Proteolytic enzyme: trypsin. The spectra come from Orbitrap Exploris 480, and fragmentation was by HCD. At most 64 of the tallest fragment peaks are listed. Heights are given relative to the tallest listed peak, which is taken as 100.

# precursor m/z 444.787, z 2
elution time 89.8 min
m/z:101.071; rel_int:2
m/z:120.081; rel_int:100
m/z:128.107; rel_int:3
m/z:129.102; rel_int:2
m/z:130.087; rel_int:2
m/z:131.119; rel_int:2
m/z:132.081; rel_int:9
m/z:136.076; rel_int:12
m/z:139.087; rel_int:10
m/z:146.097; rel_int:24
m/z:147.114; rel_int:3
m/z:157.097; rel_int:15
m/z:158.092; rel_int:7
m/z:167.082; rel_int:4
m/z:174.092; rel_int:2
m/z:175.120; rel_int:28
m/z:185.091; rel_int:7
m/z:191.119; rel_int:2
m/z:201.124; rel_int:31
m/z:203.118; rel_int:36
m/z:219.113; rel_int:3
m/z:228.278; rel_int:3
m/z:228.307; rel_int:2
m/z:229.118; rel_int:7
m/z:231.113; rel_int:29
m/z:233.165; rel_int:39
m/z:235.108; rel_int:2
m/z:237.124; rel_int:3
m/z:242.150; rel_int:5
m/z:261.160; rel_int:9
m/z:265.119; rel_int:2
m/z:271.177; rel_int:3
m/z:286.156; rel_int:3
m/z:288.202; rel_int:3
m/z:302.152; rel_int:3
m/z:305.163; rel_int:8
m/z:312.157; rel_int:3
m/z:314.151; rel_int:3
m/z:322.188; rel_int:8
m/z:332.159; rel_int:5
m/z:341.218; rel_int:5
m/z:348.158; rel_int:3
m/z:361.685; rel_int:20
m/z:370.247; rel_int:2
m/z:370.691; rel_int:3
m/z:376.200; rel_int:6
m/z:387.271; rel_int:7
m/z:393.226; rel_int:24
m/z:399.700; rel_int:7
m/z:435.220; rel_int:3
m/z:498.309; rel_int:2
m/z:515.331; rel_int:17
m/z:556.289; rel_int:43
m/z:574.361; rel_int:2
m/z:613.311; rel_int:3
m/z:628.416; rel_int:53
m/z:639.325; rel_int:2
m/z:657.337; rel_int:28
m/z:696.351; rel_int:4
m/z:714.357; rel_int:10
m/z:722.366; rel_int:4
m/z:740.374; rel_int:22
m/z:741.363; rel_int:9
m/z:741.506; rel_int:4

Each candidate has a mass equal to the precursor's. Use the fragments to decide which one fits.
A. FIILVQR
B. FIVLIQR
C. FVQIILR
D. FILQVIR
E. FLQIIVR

D; FILQVIR.

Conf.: 99%
Peak assignments: {"175.120": "y1", "288.202": "y2", "387.271": "y3", "515.331": "y4", "628.416": "y5", "741.506": "y6", "261.160": "b2", "158.092": "y1-NH3", "271.177": "y2-NH3", "370.247": "y3-NH3", "498.309": "y4-NH3", "233.165": "a2", "341.218": "int(LQV)", "101.071": "Q immonium", "120.081": "F immonium"}